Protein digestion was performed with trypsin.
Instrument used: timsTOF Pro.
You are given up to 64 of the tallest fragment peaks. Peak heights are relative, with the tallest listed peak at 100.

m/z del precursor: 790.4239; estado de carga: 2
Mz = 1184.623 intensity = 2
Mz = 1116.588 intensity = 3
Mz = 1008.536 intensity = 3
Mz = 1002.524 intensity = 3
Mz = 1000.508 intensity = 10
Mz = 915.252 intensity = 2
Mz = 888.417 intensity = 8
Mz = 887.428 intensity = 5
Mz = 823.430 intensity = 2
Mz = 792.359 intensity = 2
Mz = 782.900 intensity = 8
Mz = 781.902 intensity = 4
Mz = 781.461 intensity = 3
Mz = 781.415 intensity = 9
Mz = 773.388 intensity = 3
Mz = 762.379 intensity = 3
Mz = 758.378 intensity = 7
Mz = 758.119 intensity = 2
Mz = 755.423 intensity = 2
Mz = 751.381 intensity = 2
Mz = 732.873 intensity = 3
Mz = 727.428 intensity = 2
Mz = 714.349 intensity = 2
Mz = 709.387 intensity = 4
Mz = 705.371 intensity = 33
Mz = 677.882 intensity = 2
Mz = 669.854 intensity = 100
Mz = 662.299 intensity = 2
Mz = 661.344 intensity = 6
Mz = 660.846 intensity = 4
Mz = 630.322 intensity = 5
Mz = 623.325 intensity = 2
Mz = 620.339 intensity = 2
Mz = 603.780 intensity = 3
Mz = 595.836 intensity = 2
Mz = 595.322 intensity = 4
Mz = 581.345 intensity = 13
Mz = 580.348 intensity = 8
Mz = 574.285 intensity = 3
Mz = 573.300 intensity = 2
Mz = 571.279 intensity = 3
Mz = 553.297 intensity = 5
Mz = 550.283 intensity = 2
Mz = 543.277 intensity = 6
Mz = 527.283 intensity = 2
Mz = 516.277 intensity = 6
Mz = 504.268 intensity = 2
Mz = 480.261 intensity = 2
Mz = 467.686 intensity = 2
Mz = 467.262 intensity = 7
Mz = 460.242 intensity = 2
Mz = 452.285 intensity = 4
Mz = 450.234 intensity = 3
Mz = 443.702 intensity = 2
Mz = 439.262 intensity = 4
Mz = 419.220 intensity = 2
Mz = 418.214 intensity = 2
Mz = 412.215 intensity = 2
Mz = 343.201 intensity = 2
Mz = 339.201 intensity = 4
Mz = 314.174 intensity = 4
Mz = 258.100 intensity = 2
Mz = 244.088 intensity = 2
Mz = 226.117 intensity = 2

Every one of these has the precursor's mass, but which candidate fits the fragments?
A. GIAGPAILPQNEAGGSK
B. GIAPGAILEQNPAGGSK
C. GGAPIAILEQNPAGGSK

B

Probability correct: 0.99
Peak identities:
669.854,y14²⁺
705.371,y15²⁺
1000.508,y10
781.415,prec-H2O²⁺
580.348,b7
758.378,y8
467.262,b6
516.277,y6
661.344,y14-NH3²⁺
887.428,y9
630.322,y7
439.262,a6
781.902,prec-NH3²⁺
660.846,y14-H2O²⁺
339.201,b4
452.285,int PGAIL
226.117,int APG
419.220,y5
1184.623,y12